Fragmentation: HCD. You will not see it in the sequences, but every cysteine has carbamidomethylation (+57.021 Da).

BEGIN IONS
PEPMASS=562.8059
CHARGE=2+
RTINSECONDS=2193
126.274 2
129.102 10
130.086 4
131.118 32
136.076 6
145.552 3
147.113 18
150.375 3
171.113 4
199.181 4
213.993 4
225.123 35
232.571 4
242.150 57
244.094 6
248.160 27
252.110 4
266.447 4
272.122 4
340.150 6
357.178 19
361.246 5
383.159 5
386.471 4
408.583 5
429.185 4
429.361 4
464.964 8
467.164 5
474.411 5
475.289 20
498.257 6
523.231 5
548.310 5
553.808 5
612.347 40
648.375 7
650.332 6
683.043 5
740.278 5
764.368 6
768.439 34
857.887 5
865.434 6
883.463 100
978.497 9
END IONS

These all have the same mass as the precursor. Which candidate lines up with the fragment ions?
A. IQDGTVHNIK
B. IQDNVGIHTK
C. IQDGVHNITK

The answer is C.

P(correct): 99%
Peaks accounted for: y8 (883.46) | b2 (242.15) | y5 (612.35) | b2-17 (225.12) | y7 (768.44) | y2 (248.16) | y4 (475.29) | b3 (357.18) | y1 (147.11) | y1-18 (129.10) | b9 (978.50) | b6 (650.33) | b7 (764.37) | b3-17 (340.15) | internal QD (244.09) | y3 (361.25) | prec-18^2 (553.81) | internal HN (252.11) | y1-17 (130.09) | internal DGV (272.12)